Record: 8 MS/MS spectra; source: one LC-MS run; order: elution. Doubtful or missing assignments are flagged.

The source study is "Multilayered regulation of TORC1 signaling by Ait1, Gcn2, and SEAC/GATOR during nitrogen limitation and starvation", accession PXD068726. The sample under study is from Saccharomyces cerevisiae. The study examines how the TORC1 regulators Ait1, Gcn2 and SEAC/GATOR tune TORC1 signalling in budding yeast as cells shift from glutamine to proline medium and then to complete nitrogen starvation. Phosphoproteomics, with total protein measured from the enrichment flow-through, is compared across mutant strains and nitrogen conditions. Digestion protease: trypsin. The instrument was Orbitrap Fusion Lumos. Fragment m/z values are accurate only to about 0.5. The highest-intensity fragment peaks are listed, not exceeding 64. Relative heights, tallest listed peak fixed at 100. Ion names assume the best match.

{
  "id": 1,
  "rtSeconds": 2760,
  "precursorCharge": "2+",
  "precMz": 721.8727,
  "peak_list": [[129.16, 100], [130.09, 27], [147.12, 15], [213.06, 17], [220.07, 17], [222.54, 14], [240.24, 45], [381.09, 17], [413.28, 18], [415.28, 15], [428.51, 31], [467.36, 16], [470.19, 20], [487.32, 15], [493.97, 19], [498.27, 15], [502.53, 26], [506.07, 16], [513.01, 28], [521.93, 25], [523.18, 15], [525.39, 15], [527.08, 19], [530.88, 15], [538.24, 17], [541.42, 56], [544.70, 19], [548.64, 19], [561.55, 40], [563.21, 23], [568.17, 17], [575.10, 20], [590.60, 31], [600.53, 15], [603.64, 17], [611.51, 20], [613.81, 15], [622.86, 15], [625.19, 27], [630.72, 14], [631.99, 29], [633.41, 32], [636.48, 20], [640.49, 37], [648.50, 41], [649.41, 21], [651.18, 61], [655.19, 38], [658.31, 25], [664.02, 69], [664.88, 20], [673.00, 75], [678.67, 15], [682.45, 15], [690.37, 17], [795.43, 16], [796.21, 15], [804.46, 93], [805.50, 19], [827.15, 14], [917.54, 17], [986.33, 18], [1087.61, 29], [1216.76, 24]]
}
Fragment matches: 147.12 [y(1) +K], 561.55 [y(6)], 648.50 [y(7) +S], 804.46 [y(9) +GV], 917.54 [y(10) +I], 795.43 [b(7)], 129.16 [y(1)-18], 1087.61 [y(12)-98], 1216.76 [y(13)-98], 240.24 [b(2)-18], 541.42 [b(5)-98], 498.27 [a(4)], 611.51 [a(5)], 428.51 [b(9)-98^2 or b(4)-98], 673.00 [p-98^2], 649.41 [y(7) M+1], 805.50 [y(9) M+1]
Peptide: KETS[Phospho]IGVSATGGKK
ID confidence: 75%
Not ruled out: KET[Phospho]SIGVSATGGKK - 25%
Protein's organism: Saccharomyces cerevisiae

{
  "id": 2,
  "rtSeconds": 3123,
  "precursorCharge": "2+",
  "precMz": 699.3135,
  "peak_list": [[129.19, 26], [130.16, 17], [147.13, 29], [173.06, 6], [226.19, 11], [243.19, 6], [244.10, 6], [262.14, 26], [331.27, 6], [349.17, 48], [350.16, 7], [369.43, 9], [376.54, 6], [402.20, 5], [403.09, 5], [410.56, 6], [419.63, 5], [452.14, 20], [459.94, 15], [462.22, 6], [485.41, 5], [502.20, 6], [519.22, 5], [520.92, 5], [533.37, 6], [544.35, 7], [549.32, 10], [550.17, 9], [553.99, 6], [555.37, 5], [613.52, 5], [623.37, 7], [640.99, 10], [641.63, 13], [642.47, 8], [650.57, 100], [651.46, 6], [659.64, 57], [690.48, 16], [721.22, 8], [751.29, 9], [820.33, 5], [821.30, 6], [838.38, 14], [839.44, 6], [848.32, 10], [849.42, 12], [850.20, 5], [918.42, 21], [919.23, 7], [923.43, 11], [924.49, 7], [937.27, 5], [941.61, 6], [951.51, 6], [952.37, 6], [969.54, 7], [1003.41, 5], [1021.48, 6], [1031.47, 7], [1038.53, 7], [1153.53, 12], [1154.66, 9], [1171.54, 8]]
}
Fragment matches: 147.13 [y(1) +K], 262.14 [y(2) +D], 349.17 [y(3) +S], 462.22 [y(4) +I], 549.32 [y(5) +S], 848.32 [y(8) +GNQ], 550.17 [b(4)], 721.22 [b(6) +GN], 849.42 [b(7) +Q], 129.19 [y(1)-18], 244.10 [y(2)-18], 544.35 [y(10)-98^2], 452.14 [b(4)-98], 623.37 [b(6)-98], 751.29 [b(7)-98], 838.38 [b(8)-98], 918.42 [b(8)-18], 951.51 [b(9)-98], 1031.47 [b(9)-18], 1038.53 [b(10)-98], 1153.53 [b(11)-98], 821.30 [a(7)], 1021.48 [a(9)], 650.57 [p-98^2], 690.48 [p-18^2], 350.16 [y(3) M+1], 839.44 [b(8)-98 M+1], 919.23 [b(8)-18 M+1], 1154.66 [b(11)-98 M+1]
Peptide: [Gln->pyro-Glu]-QTRT[Phospho]GNQSISDK
ID confidence: 90%
Not ruled out: [Gln->pyro-Glu]-QT[Phospho]RTGNQSISDK - 10%
Molecular formula: C52H89N18O25P
Matched intensity: 61%
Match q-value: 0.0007
Protein's organism: Saccharomyces cerevisiae

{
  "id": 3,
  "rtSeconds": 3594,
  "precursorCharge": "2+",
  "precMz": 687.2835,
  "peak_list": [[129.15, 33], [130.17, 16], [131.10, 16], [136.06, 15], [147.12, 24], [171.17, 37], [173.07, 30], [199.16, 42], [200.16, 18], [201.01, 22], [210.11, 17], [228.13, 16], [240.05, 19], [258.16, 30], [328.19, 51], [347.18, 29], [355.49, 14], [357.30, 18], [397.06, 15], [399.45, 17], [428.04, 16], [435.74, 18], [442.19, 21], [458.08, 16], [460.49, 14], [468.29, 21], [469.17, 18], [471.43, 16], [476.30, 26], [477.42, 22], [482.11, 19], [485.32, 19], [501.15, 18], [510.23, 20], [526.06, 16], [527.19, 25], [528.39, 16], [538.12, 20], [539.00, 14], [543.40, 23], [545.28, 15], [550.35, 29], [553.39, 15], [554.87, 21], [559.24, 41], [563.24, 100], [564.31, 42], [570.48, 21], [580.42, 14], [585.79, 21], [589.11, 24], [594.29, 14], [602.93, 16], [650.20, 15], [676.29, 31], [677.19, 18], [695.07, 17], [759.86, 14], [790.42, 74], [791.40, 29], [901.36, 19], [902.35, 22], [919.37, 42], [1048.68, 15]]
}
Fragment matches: 147.12 [y(1) +K], 347.18 [y(3) +AE], 476.30 [y(4) +E], 563.24 [y(5) +S], 676.29 [y(6) +I], 790.42 [y(7) +N], 919.37 [y(8) +E], 129.15 [y(1)-18], 258.16 [y(2)-18], 545.28 [y(5)-18], 559.24 [y(10)-98^2], 602.93 [y(11)-98^2], 228.13 [b(3)-98], 564.31 [y(5) M+1], 677.19 [y(6) M+1], 791.40 [y(7) M+1]
Peptide: ASS[Phospho]EENISEAEK
ID confidence: 70%
Not ruled out: AS[Phospho]SEENISEAEK - 30%
Protein's organism: Saccharomyces cerevisiae

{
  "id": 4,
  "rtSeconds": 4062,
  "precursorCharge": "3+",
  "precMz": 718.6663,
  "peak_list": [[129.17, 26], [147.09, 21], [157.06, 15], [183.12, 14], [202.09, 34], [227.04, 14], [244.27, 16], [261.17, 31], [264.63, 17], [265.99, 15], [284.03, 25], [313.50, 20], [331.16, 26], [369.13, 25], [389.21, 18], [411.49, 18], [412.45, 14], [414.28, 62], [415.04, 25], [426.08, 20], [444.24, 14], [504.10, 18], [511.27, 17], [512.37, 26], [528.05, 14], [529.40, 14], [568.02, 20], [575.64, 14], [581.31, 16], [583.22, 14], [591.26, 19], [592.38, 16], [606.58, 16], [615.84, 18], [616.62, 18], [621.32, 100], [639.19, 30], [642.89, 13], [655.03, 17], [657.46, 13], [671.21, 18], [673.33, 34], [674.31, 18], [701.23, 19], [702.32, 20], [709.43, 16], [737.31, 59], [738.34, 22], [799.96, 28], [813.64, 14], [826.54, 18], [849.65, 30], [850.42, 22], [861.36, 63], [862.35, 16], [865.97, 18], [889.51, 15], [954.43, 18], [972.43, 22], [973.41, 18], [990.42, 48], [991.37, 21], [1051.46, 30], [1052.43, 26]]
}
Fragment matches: 147.09 [y(1) +K], 284.03 [y(2) +H], 673.33 [y(7)], 861.36 [y(9) +ST], 990.42 [y(10) +E], 709.43 [y(14)^2], 244.27 [b(2) +RS], 331.16 [b(3) +S], 737.31 [b(6) +T[Phospho]PQ], 369.13 [b(6)^2], 1051.46 [b(9) +ISN], 583.22 [b(10)^2 +I], 414.28 [b(4)-98], 591.26 [b(5)-18], 129.17 [a(1) or y(1)-18], 511.27 [b(5)-98 or y(5)-18], 674.31 [y(7) M+1], 738.34 [b(6) M+1], 862.35 [y(9) M+1], 991.37 [y(10) M+1]
Peptide: RSST[Phospho]PQISNIESTGSGGMHK
ID confidence: 80%
Not ruled out: RSS[Phospho]TPQISNIESTGSGGMHK - 15%

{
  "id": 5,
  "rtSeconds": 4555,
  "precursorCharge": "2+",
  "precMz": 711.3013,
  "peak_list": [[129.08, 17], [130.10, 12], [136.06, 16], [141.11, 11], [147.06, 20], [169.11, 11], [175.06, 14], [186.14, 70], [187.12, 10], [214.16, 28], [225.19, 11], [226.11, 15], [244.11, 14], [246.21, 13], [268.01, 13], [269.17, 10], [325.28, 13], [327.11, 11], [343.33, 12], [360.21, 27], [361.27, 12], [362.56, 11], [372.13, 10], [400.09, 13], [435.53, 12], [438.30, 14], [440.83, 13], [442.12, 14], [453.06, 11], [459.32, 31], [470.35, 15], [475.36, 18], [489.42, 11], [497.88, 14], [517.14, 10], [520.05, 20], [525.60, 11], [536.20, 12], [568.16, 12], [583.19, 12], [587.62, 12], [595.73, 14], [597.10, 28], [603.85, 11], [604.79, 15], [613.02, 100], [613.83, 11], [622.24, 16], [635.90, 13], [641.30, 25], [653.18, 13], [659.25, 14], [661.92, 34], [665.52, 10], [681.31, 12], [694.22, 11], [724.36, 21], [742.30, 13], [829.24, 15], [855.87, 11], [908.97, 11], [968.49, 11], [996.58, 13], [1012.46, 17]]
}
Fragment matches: 175.06 [y(1) +R], 246.21 [y(2) +A], 360.21 [y(3) +N], 459.32 [y(4) +V], 659.25 [y(6) +TV], 604.79 [y(10)^2], 214.16 [b(2) +NV], 742.30 [y(7)-98], 996.58 [y(9)-98], 186.14 [a(2)], 661.92 [p-98^2]
Peptide: NVNS[Phospho]ST[Phospho]TVVNAR
ID confidence: 30%
Not ruled out: NVNS[Phospho]STT[Phospho]VVNAR - 25%; NVNS[Phospho]S[Phospho]TTVVNAR - 20%; NVNSS[Phospho]T[Phospho]TVVNAR - 15%
Protein's organism: Saccharomyces cerevisiae

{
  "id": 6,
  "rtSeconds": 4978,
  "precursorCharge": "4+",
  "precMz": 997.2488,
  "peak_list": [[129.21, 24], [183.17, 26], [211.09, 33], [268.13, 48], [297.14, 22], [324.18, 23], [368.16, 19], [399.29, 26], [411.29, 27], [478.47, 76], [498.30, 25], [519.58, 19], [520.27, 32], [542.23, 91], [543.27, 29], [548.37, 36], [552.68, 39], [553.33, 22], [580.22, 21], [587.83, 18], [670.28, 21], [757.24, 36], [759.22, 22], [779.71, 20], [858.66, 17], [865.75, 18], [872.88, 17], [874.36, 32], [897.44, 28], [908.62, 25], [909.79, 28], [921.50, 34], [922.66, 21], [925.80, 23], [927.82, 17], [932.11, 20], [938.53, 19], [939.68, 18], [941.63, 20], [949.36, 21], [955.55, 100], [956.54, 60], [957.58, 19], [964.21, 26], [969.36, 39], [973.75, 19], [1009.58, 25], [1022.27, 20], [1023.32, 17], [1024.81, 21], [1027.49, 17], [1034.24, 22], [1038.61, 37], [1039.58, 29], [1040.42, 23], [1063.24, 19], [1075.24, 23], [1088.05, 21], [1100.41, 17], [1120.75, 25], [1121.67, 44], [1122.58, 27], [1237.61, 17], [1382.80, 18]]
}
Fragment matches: 542.23 [y(5)], 670.28 [y(6) +K], 757.24 [y(7) +S], 858.66 [y(8) +T], 955.55 [y(9) +P], 478.47 [y(9)^2], 1237.61 [y(11) +TT[Phospho]], 932.11 [y(17)^2], 399.29 [b(4)], 908.62 [b(9)], 1009.58 [b(10) +T], 938.53 [y(9)-17], 1038.61 [y(10)-98], 268.13 [b(3)-18], 865.75 [b(17)-98^2], 543.27 [y(5) M+1], 956.54 [y(9) M+1], 1039.58 [y(10)-98 M+1]
Peptide: TSPIISTAHTPQQVAQS[Phospho]PKAPAQETVTT[Phospho]PTSKPAQAR
ID confidence: 60%
Not ruled out: TSPIISTAHTPQQVAQSPKAPAQET[Phospho]VTT[Phospho]PTSKPAQAR - 10%; TSPIISTAHT[Phospho]PQQVAQSPKAPAQETVTT[Phospho]PTSKPAQAR - 5%; none of these - 25%

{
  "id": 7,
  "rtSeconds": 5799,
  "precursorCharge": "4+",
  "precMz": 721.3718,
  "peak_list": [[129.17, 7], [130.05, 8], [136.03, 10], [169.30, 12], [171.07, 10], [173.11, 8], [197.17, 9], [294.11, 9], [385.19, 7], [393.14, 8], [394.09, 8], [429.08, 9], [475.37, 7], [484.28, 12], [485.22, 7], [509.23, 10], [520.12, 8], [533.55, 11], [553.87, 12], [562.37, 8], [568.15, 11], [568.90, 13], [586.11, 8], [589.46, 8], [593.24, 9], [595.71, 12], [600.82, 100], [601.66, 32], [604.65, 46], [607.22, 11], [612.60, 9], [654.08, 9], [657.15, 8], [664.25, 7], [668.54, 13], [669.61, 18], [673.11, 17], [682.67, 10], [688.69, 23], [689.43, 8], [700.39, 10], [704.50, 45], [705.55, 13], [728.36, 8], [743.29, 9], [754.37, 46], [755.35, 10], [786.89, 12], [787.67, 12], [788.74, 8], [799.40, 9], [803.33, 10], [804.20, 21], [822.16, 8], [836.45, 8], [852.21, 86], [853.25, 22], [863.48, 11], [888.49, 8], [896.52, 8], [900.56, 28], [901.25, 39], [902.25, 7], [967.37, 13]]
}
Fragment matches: 604.65 [y(11)^2], 704.50 [y(13)^2 +AE], 754.37 [y(14)^2 +V], 803.33 [y(15)^2 +V], 852.21 [y(16)^2 +P], 900.56 [y(17)^2 +P], 600.82 [y(17)^3], 394.09 [b(7)-98^2], 689.43 [b(13)-98^2]
Peptide: T[Phospho]PART[Phospho]PTPTPPVVAEPAISPRPVSQR
ID confidence: 45%
Not ruled out: T[Phospho]PARTPT[Phospho]PTPPVVAEPAISPRPVSQR - 15%; TPARTPT[Phospho]PT[Phospho]PPVVAEPAISPRPVSQR - 15%; TPART[Phospho]PT[Phospho]PTPPVVAEPAISPRPVSQR - 10%; none of these - 15%
Protein's organism: Saccharomyces cerevisiae

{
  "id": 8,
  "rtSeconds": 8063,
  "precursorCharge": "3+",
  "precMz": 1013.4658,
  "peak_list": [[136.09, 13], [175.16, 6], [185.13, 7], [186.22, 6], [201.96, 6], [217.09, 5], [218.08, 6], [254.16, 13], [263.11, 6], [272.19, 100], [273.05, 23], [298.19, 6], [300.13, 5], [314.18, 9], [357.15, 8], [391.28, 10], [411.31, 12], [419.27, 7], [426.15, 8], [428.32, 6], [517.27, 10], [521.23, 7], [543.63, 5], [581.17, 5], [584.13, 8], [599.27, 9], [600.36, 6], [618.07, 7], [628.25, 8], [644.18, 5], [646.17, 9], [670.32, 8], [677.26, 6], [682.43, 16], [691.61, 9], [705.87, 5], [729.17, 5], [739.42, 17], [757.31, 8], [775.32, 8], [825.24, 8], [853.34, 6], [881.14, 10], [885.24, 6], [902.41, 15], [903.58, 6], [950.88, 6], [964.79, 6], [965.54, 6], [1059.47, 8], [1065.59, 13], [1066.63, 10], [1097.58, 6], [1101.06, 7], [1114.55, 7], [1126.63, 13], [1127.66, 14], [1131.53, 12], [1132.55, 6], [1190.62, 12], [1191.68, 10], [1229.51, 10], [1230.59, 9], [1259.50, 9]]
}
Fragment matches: 175.16 [y(1) +R], 272.19 [y(2) +P], 682.43 [y(6)], 739.42 [y(7) +G], 1065.59 [y(9) +YY], 357.15 [b(3) +RLS], 853.34 [b(7)], 1114.55 [b(9) +FN], 1229.51 [b(10) +D], 254.16 [y(2)-18], 314.18 [b(6)-98^2], 1097.58 [b(9)-17], 1131.53 [b(10)-98], 902.41 [y(8) or b(8)-98], 136.09 [immonium Y], 1066.63 [y(9) M+1], 1132.55 [b(10)-98 M+1], 1230.59 [b(10) M+1]
Peptide: RLSS[Phospho]LSEFNDPFSNAEVYYGPPTDPR
ID confidence: 55%
Not ruled out: RLSSLS[Phospho]EFNDPFSNAEVYYGPPTDPR - 30%; RLS[Phospho]SLSEFNDPFSNAEVYYGPPTDPR - 15%
Protein's organism: Saccharomyces cerevisiae